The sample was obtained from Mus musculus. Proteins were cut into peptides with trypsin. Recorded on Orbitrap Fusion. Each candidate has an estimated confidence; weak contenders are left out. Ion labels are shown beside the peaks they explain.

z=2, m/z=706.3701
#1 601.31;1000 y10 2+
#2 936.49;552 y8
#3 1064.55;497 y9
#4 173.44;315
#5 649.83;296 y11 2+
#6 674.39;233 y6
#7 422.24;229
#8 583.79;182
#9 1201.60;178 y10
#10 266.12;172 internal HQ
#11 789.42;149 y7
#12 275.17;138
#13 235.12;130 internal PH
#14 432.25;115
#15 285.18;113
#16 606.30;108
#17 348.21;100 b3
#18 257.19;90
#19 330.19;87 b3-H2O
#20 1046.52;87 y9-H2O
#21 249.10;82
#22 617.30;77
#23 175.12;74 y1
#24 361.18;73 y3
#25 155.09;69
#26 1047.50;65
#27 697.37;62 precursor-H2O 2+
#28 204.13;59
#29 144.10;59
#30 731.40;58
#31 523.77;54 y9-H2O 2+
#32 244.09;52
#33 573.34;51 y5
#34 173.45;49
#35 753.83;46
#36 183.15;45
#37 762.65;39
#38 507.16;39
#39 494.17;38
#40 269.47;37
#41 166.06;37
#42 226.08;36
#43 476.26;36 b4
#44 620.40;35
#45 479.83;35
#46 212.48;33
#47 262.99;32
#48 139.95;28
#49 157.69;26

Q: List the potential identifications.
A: LPHQFDTLVGER
Est. probability: 0.99

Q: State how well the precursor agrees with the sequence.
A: Theoretical m/z 706.3701; mass error +0.1 ppm.

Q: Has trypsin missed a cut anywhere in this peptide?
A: None present.

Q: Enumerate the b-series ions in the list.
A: b3 and b4.